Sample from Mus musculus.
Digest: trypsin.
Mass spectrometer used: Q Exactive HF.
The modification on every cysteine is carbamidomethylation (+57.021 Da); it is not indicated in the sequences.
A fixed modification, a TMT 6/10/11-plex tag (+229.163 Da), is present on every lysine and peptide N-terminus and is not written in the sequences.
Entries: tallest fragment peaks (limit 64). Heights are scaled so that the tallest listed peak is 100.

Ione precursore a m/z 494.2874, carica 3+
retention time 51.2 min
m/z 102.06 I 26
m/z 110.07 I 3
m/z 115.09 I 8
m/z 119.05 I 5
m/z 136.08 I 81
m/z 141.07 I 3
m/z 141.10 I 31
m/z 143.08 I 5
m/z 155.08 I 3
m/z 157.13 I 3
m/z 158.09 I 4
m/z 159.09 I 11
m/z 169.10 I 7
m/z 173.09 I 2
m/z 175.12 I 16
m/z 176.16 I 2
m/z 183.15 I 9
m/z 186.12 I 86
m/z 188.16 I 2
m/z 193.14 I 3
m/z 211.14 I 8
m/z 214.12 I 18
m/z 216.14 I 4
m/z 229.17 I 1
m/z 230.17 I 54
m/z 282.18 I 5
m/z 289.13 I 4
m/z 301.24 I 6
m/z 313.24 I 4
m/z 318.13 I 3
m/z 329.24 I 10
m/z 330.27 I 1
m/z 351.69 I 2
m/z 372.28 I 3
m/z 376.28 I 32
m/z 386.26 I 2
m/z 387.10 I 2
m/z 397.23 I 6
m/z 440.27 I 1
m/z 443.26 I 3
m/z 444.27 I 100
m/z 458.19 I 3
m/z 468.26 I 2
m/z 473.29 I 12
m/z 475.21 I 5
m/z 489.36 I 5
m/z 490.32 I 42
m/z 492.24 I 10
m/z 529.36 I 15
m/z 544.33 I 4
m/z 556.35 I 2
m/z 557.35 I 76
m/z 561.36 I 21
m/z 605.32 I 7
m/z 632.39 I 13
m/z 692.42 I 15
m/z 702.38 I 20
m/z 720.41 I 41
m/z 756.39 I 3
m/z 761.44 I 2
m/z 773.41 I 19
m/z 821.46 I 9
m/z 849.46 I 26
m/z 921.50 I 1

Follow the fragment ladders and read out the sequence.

Precursor: m/z 494.2874; charge: 3+; neutral mass: 1479.840 Da.

Start at 19.018 (water plus a proton) and follow the y series from the C-terminus:
y1 376.28: +357.26 = K(+229.16)
y2 490.32: +114.04 = N
y3 561.36: +71.04 = A
y4 632.39: +71.03 = A
y5 761.44: +129.05 = E
Intact peptide (MH+) less the final y ion: 719.41 = a gap that this step does not resolve

b ions read from the N-terminal end; the starting point is a proton (1.007):
b1 329.24: +328.23 = V with the terminal +229.16
b2 444.27: +115.03 = D
b3 557.35: +113.08 = L/I
b4 720.41: +163.06 = Y
b5 849.46: +129.05 = E

Result: VDLYEAANK, 1479.834 Da (calculated). Caveat: nothing in these steps tells L from I.

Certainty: 99%
Assignments: 444.27 is b2, 136.08 is immonium Y, 557.35 is b3, 230.17 is tag ion, 490.32 is y2, 720.41 is b4, 376.28 is y1, 102.06 is immonium E, 849.46 is b5, 561.36 is y3, 692.42 is a4, 529.36 is a3, 632.39 is y4, 473.29 is y2-NH3, 329.24 is b1, 821.46 is a5, 115.09 is int(AA-CO), 301.24 is a1, 143.08 is int(AA), 544.33 is y3-NH3, 761.44 is y5